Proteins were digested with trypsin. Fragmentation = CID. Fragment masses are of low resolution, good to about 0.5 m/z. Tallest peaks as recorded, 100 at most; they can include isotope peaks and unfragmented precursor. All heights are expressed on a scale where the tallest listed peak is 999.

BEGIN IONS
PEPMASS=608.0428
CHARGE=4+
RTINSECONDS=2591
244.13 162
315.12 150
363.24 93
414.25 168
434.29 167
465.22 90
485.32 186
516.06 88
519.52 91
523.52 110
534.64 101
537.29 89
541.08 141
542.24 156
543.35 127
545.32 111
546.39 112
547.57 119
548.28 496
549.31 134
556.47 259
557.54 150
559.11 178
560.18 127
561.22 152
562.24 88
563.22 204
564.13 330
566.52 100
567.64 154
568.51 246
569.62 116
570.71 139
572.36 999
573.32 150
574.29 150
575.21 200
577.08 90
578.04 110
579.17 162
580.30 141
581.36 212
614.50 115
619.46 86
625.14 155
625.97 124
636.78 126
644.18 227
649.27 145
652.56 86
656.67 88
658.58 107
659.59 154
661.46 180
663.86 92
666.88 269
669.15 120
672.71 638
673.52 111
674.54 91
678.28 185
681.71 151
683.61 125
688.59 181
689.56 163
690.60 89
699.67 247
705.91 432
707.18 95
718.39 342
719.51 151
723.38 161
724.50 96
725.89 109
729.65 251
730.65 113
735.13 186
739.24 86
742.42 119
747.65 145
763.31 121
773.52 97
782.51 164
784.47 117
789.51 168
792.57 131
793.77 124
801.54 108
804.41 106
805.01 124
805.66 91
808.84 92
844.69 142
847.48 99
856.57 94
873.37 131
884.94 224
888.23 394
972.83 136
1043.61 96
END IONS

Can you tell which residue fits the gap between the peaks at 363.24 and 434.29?
Between the peaks lies a gap of 71.05, matching alanine (A), for which the residue mass is 71.04.

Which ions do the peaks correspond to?
* 363.24 = y3
* 434.29 = y4
* 548.28 = y5
* 661.46 = y6
* 718.39 = y7
* 789.51 = y8
* 572.36 = y11^2
* 844.69 = y16^2
* 888.23 = y17^2
* 705.91 = y21^3
* 244.13 = b3
* 315.12 = b4
* 414.25 = b5
* 485.32 = b6
* 742.42 = b9
* 856.57 = b18^2
* 884.94 = b19^2
* 549.31 = y5+i
* 719.51 = y7+i

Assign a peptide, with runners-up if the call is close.
DGAAVAAVSADRDSPPC(+57.02)AGLNATSR
ID confidence: near certain
Other candidates: none

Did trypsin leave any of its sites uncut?
1 found, after R12.

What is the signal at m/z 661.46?
The signal at m/z 661.46 is annotated y6: the last 6 residues (LNATSR), charge 1+.